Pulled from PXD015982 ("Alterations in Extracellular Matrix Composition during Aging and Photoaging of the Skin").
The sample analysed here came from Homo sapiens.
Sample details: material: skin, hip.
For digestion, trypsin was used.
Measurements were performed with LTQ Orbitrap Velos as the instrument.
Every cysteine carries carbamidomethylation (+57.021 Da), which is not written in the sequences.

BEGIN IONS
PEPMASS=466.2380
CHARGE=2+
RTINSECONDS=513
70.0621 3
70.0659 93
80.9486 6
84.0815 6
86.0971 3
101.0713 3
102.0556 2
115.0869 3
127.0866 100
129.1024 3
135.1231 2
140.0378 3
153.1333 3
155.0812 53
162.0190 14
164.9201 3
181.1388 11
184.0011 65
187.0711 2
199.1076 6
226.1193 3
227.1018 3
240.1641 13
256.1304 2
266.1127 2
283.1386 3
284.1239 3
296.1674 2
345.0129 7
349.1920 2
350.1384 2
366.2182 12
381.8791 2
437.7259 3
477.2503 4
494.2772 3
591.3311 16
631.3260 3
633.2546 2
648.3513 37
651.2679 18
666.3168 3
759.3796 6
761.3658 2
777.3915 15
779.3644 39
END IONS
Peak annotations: Imm-P (70.07), Imm-Q (101.07), Imm-E (102.06), a2 (127.09), b2 (155.08), y1 (181.14), int(EG) (187.07), int(PE-CO) (199.11), int(PQ) (226.12), int(PE) (227.10), a3 (256.13), b3-H2O (266.11), int(GPQ) (283.14), b3 (284.12), y5^2+ (296.17), y3-NH3 (349.19), y3 (366.22), y8^2+ (437.73), y4-NH3 (477.25), y4 (494.28), y5 (591.33), y6-NH3 (631.33), y6 (648.35), y7-H2O (759.38), y7 (777.39)
Top hit: GPEGPQGQR(+6.02) [99%]
Mods: a heavy SILAC label on R9 | Molecular formula: C31[13C]6H60N14O14 | Theoretical neutral mass: 930.4615 Da | Intensity explained: 66% | Cleavages seen: 7 of 8 | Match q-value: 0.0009 | Organism: Homo sapiens | Residues the ladder does not order: G7-Q8